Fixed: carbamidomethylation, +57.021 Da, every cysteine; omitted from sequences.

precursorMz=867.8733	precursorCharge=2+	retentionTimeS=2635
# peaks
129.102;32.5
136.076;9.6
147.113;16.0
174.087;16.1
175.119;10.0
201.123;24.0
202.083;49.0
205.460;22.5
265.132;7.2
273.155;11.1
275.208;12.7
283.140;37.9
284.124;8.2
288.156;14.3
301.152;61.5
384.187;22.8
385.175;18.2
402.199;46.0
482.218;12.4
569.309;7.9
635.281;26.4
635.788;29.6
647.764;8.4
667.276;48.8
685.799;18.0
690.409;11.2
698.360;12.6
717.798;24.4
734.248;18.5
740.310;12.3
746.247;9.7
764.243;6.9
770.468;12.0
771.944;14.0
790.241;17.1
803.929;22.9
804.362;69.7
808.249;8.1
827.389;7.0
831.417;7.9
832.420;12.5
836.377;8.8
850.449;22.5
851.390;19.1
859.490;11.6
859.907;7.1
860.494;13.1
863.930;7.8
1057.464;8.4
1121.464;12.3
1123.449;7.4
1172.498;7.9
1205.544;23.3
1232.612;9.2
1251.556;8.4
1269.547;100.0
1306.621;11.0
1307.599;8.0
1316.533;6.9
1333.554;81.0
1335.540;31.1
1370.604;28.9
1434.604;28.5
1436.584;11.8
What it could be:
  NSVTPDM(ox)M(ox)EEMYKK [very strong]
Theoretical neutral mass: 1733.7310 Da
Precursor error: +0.6 ppm
Protein match: Large ribosomal subunit protein uL18 (RPL5, P46777)
Neutral mass: 1733.732 Da
Order not shown by the fragments: N1-S2, P5-D6, M11-Y12
Matched peaks:
m/z 129.102: y1-H2O
m/z 136.076: Imm-Y
m/z 147.113: y1
m/z 174.087: a2
m/z 201.123: int VT
m/z 202.083: b2
m/z 273.155: a3
m/z 275.208: y2
m/z 283.140: b3-H2O
m/z 284.124: b3-NH3
m/z 288.156: int SVT
m/z 301.152: b3
m/z 384.187: b4-H2O
m/z 385.175: b4-NH3
m/z 402.199: b4
m/z 482.218: b5-NH3
m/z 569.309: y4
m/z 635.281: y10-CH4SO++
m/z 635.788: y10-CH4SO++ iso1
m/z 667.276: y10++
m/z 685.799: y11-CH4SO++
m/z 698.360: y5
m/z 717.798: y11++
m/z 827.389: y6
m/z 1057.464: y8-CH4SO
m/z 1121.464: y8
m/z 1172.498: y9-CH4SO
m/z 1269.547: y10-CH4SO
m/z 1316.533: y10-NH3
m/z 1333.554: y10
m/z 1370.604: y11-CH4SO
m/z 1434.604: y11

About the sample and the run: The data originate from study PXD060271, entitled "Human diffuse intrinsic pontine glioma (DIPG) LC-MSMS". The sample material stems from Homo sapiens. Sample details: material: cells; extract: anti-Flag immunoprecipitation. The enzyme used for digestion was trypsin. The instrument was Q Exactive HF, and the fragmentation method was HCD.